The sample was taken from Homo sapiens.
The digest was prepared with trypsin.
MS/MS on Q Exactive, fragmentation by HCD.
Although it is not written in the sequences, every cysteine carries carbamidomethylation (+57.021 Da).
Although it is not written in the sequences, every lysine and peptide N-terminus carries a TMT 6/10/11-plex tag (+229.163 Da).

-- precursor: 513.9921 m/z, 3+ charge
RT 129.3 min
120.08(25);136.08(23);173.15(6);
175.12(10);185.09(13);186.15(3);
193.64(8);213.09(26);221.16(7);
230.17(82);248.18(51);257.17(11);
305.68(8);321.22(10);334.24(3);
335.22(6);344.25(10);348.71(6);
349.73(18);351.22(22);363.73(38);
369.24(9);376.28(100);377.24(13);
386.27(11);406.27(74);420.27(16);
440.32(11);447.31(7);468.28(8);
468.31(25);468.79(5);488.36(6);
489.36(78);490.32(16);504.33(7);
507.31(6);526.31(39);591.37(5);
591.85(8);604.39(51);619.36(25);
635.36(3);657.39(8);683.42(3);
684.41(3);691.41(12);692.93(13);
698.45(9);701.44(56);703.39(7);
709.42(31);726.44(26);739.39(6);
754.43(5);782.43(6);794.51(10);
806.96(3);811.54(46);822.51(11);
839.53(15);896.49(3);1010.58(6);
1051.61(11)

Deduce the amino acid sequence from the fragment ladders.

A neutral mass of 1538.954 Da follows from the precursor at m/z 513.9921 with charge 3+.

y series, C-terminal end first, starting from the mass of water plus a proton (19.018):
y1 376.28: +357.26 = K(+229.16)
y2 489.36: +113.08 = L/I
y3 604.39: +115.03 = D
y4 701.44: +97.05 = P
From the last y ion to the whole peptide (MH+): 838.52 = an unassigned stretch

b series, N-terminal residue first, counted from a proton (1.007):
b1 386.27: +385.26 = R with the terminal +229.16
b ion 726.44: +340.17 = an unassigned stretch
b ion 839.53: +113.09 = L/I
b ion 1051.61: +212.08 = a gap (could be D + P, in either order)
Going from the last b ion to the whole peptide (MH+ minus water): 470.34 = a gap (could be K(+229.16) + L/I, in either order)

What the steps support is R[gap 340.17]LPDLK; they leave the rest open. Leu and Ile weigh the same, so both are written L.

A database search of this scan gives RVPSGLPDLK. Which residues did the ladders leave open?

VPSG accounts for the 340.17 gap (calc. 340.175).
Whole peptide: calculated 1538.955 Da, measured 1538.954.

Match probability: 99%
Annotated peaks: 376.28 [y1], 489.36 [y2], 604.39 [y3], 701.44 [y4], 351.22 [y4++], 386.27 [b1], 193.64 [b1++], 335.22 [b4++], 726.44 [b5], 363.73 [b5++], 839.53 [b6], 420.27 [b6++], 468.79 [b7++], 1051.61 [b8], 526.31 [b8++], 684.41 [y4-NH3], 468.31 [b2-NH3], 709.42 [b5-NH3], 822.51 [b6-NH3], 698.45 [a5], 811.54 [a6], 185.09 [int. PS], 213.09 [int. PD], 230.17 [cleaved tag]